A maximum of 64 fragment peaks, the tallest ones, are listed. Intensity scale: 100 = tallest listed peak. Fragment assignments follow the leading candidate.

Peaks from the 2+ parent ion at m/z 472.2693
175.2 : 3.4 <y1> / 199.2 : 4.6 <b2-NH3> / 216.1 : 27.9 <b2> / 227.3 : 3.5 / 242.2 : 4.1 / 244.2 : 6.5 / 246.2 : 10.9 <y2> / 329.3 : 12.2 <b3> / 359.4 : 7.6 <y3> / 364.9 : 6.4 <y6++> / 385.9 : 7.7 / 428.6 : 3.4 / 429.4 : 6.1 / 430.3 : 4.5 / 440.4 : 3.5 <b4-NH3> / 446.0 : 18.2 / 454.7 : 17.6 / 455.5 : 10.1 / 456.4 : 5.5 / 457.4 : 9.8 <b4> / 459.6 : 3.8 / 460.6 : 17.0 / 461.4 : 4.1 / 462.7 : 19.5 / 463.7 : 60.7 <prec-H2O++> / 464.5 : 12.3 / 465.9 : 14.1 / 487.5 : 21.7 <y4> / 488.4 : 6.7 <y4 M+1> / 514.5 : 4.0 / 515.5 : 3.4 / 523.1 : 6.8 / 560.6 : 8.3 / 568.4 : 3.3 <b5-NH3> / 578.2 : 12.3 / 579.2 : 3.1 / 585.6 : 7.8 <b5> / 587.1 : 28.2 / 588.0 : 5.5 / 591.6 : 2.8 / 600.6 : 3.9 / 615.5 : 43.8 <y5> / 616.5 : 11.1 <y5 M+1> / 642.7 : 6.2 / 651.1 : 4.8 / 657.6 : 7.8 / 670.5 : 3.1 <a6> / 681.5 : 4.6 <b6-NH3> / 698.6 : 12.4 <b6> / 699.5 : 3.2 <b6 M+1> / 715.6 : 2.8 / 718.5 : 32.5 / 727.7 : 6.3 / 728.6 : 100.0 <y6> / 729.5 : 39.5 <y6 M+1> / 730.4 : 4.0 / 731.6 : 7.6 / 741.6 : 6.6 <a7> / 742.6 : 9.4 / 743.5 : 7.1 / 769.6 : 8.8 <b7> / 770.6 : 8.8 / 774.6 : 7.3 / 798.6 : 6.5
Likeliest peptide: SQLQQIAR (confidence 99%)
Mods: none | Theoretical neutral mass: 942.5247 Da | Precursor error: -0.7 ppm | Bonds covered: 6 of 7 | Residues whose order the peaks leave open: S1-Q2

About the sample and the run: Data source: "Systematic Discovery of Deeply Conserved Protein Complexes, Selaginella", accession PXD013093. Species: Selaginella moellendorffii. Cleaved with trypsin. Spectrometer: Orbitrap Fusion Lumos. Expect fragment mass errors of up to 0.5 m/z.